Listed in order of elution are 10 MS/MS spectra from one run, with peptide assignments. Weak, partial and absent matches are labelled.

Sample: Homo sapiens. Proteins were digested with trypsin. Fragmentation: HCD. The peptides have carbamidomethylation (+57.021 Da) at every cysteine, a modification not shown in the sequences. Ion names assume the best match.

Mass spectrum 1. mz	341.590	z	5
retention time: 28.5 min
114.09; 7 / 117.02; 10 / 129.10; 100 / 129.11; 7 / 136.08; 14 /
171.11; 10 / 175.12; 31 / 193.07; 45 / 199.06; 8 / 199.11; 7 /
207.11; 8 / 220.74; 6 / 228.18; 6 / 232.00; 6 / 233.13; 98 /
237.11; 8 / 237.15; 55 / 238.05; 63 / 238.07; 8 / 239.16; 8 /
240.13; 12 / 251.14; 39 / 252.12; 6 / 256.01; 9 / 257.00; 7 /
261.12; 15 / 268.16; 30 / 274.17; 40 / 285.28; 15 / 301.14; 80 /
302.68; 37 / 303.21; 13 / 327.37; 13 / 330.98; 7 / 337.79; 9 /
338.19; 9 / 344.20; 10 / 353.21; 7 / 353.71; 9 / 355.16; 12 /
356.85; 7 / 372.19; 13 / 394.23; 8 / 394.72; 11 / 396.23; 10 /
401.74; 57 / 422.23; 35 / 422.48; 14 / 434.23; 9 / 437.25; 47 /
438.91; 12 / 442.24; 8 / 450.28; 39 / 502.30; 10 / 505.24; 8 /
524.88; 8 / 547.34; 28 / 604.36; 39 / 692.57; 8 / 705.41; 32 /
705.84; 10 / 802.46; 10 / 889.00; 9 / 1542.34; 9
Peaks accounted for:
175.12 y1
303.21 y2
450.28 y3
547.34 y4
274.17 y4(2+)
604.36 y5
302.68 y5(2+)
705.41 y6
353.21 y6(2+)
802.46 y7
401.74 y7(2+)
268.16 y7(3+)
437.25 y8(2+)
372.19 b3
240.13 b2-NH3
355.16 b3-NH3
442.24 b8-H2O(2+)
344.20 a3
337.79 parent-H2O(5+)
353.71 y6(2+) iso1
Matches: {"QKDQTTKAPTGPFKR picked at isotope +1": "70%", "QKDQ[Deamidated]TTKAPTGPFKR": "10%", "Q[Deamidated]KDQTTKAPTGPFKR": "5%"}

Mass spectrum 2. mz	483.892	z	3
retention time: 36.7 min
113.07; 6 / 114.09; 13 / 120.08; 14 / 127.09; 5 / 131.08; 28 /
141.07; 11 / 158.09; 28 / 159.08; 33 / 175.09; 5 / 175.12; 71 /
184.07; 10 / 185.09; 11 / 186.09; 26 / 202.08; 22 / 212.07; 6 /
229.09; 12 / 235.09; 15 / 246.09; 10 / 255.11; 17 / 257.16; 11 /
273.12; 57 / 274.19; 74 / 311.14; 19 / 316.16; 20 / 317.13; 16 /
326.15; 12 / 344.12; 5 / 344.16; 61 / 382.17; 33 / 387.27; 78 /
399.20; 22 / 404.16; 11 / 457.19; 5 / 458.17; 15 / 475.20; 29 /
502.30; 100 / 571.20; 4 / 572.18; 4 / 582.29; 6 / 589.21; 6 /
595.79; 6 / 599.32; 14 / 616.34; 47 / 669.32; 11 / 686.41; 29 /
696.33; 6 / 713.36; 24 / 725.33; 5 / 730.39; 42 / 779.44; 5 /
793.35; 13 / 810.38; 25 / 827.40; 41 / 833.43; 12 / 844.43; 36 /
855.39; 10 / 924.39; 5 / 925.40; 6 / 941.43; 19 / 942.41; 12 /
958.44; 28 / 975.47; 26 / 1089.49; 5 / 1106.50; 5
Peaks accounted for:
175.12 y1
274.19 y2
387.27 y3
502.30 y4
616.34 y5
730.39 y6
844.43 y7
975.47 y8
159.08 b2
273.12 b3
344.16 b4
475.20 b5
158.09 y1-NH3
257.16 y2-NH3
599.32 y5-NH3
713.36 y6-NH3
827.40 y7-NH3
958.44 y8-NH3
1089.49 y9-NH3
141.07 b2-H2O
255.11 b3-H2O
326.15 b4-H2O
457.19 b5-H2O
458.17 b5-NH3
589.21 b6-NH3
131.08 a2
316.16 a4
725.33 parent(2+)
184.07 internal SN-H2O
186.09 internal NA
202.08 internal SN
229.09 internal NN
246.09 internal MN
317.13 internal NAM
344.12 internal NND
404.16 internal SNAM
Matches: {"ASNAMMNNNDLVR": "99%"}
Mods: none
Bonds covered: 11 of 12
Residues the ladder does not order: A1-S2

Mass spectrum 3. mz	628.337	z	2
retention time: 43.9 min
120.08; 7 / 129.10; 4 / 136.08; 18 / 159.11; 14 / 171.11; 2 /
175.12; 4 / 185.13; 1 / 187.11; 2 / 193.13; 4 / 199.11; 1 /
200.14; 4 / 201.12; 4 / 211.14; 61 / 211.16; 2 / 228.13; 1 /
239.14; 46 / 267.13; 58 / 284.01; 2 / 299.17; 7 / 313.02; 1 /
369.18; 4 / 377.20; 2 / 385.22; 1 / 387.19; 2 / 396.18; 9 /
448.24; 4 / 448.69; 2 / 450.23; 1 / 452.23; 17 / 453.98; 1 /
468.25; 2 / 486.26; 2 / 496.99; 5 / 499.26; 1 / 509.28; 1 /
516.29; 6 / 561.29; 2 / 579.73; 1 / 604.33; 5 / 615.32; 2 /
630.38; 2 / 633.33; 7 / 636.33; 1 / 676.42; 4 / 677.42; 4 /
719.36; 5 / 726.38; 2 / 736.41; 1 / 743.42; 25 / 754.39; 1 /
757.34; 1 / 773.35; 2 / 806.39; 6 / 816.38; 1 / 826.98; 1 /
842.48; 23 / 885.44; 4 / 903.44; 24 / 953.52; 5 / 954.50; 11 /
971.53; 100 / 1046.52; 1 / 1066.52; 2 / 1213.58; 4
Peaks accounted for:
175.12 y1
516.29 y4
743.42 y6
842.48 y7
971.53 y8
385.22 y3-NH3
499.26 y4-NH3
953.52 y8-H2O
954.50 y8-NH3
267.13 b2-H2O
396.18 b3-H2O
200.14 internal NL-CO
228.13 internal NL
Matches: {"[Acetyl]-LEEVNLNNIR": "99%"}
Mods: acetylation on the N-terminus
Bonds covered: 5 of 9
Residues the ladder does not order: L1-E2, N5-L6, N7-I9

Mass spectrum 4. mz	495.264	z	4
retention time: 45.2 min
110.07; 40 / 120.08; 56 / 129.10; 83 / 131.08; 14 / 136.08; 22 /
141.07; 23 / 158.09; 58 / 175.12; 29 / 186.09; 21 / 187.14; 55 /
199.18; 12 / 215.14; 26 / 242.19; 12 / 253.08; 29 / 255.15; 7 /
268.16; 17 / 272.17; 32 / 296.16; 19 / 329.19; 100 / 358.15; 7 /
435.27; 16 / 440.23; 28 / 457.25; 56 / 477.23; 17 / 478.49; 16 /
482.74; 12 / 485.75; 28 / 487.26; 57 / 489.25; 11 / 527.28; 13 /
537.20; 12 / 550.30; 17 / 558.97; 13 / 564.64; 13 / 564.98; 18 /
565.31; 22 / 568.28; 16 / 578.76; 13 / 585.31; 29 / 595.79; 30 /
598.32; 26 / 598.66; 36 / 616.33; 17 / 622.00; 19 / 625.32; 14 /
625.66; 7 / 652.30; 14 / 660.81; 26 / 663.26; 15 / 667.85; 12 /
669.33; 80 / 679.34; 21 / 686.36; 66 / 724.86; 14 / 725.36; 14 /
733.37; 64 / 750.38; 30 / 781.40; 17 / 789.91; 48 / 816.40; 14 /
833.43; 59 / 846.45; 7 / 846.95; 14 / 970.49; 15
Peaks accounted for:
175.12 y1
272.17 y2
329.19 y3
457.25 y4
585.31 y5
686.36 y6
833.43 y7
970.49 y8
485.75 y8(2+)
595.79 y10(2+)
669.33 y11(2+)
733.37 y12(2+)
489.25 y12(3+)
789.91 y13(2+)
846.45 y14(2+)
564.64 y14(3+)
598.32 y15(3+)
622.00 y16(3+)
186.09 b2
255.15 y2-NH3
440.23 y4-NH3
568.28 y5-NH3
816.40 y7-NH3
477.23 y8-NH3(2+)
660.81 y11-NH3(2+)
724.86 y12-NH3(2+)
781.40 y13-NH3(2+)
158.09 a2
187.14 internal TL-CO
215.14 internal TL
242.19 internal LK
358.15 internal GYH
110.07 imm H
120.08 imm F
136.08 imm Y
564.98 y14(3+) iso1
565.31 y14(3+) iso2
598.66 y15(3+) iso1
725.36 y12-NH3(2+) iso1
846.95 y14(2+) iso1
Matches: {"NATLLKFGYHFTQQGPR": "99%"}
Mods: none
Bonds covered: 15 of 16
Residues the ladder does not order: G8-Y9

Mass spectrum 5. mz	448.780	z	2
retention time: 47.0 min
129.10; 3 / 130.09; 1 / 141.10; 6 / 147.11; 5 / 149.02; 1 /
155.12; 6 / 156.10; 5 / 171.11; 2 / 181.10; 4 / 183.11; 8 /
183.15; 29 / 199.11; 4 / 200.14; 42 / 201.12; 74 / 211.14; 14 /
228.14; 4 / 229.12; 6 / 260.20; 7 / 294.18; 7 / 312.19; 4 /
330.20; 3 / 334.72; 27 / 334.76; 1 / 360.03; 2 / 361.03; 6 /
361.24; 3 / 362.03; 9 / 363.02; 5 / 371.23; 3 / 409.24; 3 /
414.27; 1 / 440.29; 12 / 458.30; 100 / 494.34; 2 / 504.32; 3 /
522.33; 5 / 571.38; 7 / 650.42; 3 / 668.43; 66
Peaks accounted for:
147.11 y1
260.20 y2
361.24 y3
458.30 y4
571.38 y5
668.43 y6
334.72 y6(2+)
229.12 b2
129.10 y1-H2O
130.09 y1-NH3
440.29 y4-H2O
650.42 y6-H2O
201.12 a2
171.11 internal PT-CO
181.10 internal PT-H2O
183.15 internal PL-CO
199.11 internal PT
211.14 internal PL
294.18 internal LPT-H2O
312.19 internal LPT
409.24 internal PLPT
522.33 internal PLPTL
Matches: {"[Acetyl]-SVPLPTLK": "90%"}
Mods: acetylation on the N-terminus
Bonds covered: 6 of 7
Residues the ladder does not order: S1-V2

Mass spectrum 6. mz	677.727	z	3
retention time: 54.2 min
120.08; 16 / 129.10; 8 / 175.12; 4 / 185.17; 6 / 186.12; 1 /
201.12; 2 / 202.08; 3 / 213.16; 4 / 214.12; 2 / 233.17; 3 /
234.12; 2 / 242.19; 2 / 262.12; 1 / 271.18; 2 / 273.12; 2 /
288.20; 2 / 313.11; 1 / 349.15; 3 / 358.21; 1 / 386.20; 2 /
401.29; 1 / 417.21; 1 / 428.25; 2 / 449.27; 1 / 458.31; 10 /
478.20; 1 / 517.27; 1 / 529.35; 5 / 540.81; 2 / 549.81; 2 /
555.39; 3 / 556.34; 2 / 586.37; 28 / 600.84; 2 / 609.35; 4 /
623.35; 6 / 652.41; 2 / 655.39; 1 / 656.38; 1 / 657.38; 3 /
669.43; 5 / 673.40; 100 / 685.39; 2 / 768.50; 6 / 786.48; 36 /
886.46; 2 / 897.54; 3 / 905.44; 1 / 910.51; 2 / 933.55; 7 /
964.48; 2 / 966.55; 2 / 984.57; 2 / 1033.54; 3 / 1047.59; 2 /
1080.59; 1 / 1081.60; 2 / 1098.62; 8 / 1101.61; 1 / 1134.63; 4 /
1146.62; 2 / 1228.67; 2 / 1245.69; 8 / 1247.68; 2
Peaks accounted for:
175.12 y1
288.20 y2
401.29 y3
458.31 y4
529.35 y5
586.37 y6
673.40 y7
786.48 y8
933.55 y9
1047.59 y10
1134.63 y11
966.55 y18(2+)
213.16 b2
555.39 b5
669.43 b6
768.50 b7
897.54 b8
449.27 b8(2+)
984.57 b9
1098.62 b10
549.81 b10(2+)
1245.69 b11
623.35 b11(2+)
271.18 y2-NH3
655.39 y7-H2O
652.41 b6-NH3
1081.60 b10-NH3
540.81 b10-H2O(2+)
185.17 a2
186.12 internal NV-CO
201.12 internal IS
202.08 internal SN
214.12 internal NV
234.12 internal NF-CO
242.19 internal LK
262.12 internal NF
273.12 internal SGAG
349.15 internal SNF
428.25 internal TLNV
478.20 internal ESNF
120.08 imm F
Matches: {"VLKTLNVESNFISGAGILR": "99%"}
Mods: none
Bonds covered: 16 of 18
Residues the ladder does not order: K3-L5

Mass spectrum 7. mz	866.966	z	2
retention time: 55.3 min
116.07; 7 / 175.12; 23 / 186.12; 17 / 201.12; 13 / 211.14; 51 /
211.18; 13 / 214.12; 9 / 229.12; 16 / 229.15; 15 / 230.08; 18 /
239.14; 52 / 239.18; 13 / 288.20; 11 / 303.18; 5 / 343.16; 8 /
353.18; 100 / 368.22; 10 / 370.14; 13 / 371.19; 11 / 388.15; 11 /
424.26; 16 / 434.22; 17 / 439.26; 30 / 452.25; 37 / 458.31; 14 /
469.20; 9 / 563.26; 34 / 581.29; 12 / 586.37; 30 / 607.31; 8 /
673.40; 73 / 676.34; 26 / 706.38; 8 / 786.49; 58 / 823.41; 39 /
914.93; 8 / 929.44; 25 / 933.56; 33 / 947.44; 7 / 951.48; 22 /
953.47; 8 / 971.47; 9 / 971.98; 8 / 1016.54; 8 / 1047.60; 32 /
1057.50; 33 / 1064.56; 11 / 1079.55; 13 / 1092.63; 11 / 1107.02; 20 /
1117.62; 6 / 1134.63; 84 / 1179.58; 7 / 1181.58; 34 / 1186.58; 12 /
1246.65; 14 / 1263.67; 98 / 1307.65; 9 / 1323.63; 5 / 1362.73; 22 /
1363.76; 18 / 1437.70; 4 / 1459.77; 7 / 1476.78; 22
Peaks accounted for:
175.12 y1
288.20 y2
458.31 y4
586.37 y6
673.40 y7
786.49 y8
933.56 y9
1047.60 y10
1134.63 y11
1263.67 y12
1362.73 y13
1476.78 y14
371.19 b3
1246.65 y12-NH3
1459.77 y14-NH3
239.14 b2-H2O
353.18 b3-H2O
452.25 b4-H2O
581.29 b5-H2O
929.44 b8-H2O
1186.58 b11-H2O
116.07 a1
229.15 a2
186.12 internal NV-CO
201.12 internal IS
214.12 internal NV
229.12 internal VE
343.16 internal NVE
Matches: {"[Acetyl]-TLNVESNFISGAGILR": "99%"}
Mods: acetylation on the N-terminus
Bonds covered: 12 of 15
Residues the ladder does not order: T1-L2, G11-A12, G13-I14

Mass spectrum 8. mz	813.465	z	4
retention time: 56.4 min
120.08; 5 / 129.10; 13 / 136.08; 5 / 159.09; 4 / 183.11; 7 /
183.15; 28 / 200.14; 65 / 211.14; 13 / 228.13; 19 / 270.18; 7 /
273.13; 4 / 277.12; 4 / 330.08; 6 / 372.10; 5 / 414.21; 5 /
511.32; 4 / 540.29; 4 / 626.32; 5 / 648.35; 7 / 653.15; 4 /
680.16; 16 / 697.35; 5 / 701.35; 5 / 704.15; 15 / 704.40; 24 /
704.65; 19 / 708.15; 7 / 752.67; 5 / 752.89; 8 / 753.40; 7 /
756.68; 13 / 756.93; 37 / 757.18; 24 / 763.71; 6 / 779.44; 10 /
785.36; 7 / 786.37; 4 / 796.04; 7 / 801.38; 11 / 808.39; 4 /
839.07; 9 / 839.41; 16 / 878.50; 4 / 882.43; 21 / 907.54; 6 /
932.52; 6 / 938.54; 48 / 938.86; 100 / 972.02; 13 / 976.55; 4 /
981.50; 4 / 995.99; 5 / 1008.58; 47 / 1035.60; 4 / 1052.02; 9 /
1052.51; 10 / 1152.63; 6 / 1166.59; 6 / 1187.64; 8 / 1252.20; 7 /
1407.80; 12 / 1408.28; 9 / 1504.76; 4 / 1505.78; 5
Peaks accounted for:
779.44 y7
907.54 y8
878.50 y15(2+)
1187.64 y21(2+)
938.54 y25(3+)
1008.58 y27(3+)
756.68 y27(4+)
228.13 b2
200.14 a2
270.18 internal IVG
511.32 internal PTLKA
120.08 imm F
136.08 imm Y
756.93 y27(4+) iso1
757.18 y27(4+) iso2
Matches: {"NIPIPTLKAYAEALKENSYVKKFSIVGTR": "60%", "another sequence or form": "40%"}

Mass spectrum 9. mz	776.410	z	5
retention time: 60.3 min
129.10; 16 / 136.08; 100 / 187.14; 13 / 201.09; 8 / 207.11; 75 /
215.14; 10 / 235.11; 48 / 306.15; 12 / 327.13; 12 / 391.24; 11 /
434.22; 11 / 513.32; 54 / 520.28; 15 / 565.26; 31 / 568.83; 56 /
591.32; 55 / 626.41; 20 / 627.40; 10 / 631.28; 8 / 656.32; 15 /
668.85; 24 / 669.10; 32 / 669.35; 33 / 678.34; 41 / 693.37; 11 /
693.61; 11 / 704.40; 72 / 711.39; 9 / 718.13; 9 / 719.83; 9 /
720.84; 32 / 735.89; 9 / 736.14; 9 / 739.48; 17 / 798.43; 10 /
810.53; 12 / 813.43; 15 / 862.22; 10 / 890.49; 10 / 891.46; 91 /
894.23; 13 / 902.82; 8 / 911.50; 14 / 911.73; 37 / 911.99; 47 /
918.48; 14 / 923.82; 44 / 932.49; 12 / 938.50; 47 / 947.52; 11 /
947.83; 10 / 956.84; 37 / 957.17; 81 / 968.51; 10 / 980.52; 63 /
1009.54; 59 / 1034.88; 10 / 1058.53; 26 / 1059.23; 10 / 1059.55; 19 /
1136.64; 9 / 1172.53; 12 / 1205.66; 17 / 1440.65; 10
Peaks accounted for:
391.24 y3
520.28 y4
591.32 y5
704.40 y6
938.50 y8
1009.54 y9
1205.66 y11
918.48 y17(2+)
235.11 b2
306.15 b3
957.17 b26(3+)
129.10 y1-H2O
1059.55 y20-NH3(2+)
207.11 a2
327.13 internal NDP
136.08 imm Y
Matches: {"AYAEALKEN[Deamidated]SYVKKFSIVGTRSNDPVAYALAEMLK": "55%", "AYAEALKENSYVKKFSIVGTRSNDPVAYALAEMLK picked at isotope +1": "30%", "another sequence or form": "15%"}

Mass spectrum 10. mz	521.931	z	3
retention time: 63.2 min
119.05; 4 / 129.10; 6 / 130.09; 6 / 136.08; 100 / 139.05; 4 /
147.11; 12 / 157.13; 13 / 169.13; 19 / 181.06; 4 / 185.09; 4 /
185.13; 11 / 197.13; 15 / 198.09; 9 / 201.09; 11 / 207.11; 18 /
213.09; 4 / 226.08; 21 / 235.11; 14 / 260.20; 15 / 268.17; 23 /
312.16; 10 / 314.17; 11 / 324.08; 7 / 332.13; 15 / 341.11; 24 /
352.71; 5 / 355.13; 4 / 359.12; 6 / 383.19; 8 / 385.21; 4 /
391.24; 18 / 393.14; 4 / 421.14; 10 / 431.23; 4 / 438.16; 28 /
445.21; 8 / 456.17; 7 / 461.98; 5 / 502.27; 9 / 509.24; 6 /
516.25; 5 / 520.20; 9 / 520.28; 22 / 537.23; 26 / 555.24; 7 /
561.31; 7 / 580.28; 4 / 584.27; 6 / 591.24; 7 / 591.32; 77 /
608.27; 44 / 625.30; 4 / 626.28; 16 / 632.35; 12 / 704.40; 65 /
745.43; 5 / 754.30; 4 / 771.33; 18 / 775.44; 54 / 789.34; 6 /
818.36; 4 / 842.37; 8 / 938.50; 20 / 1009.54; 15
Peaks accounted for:
147.11 y1
260.20 y2
391.24 y3
520.28 y4
591.32 y5
704.40 y6
352.71 y6(2+)
775.44 y7
938.50 y8
1009.54 y9
359.12 b3
456.17 b4
555.24 b5
626.28 b6
789.34 b7
129.10 y1-H2O
130.09 y1-NH3
502.27 y4-H2O
226.08 b2-H2O
341.11 b3-H2O
438.16 b4-H2O
537.23 b5-H2O
608.27 b6-H2O
771.33 b7-H2O
842.37 b8-H2O
516.25 parent-NH3(3+)
157.13 internal AL-CO
169.13 internal PV-CO
185.09 internal DP-CO
185.13 internal AL
197.13 internal PV
201.09 internal AE
207.11 internal AY-CO
213.09 internal DP
235.11 internal AY
268.17 internal PVA
312.16 internal DPV
314.17 internal LAE
332.13 internal AEM
383.19 internal DPVA
385.21 internal ALAE
431.23 internal PVAY
445.21 internal LAEM
136.08 imm Y
Matches: {"[Acetyl]-SNDPVAYALAEMLK": "99%"}
Mods: acetylation on the N-terminus
Bonds covered: 11 of 13
Residues the ladder does not order: S1-D3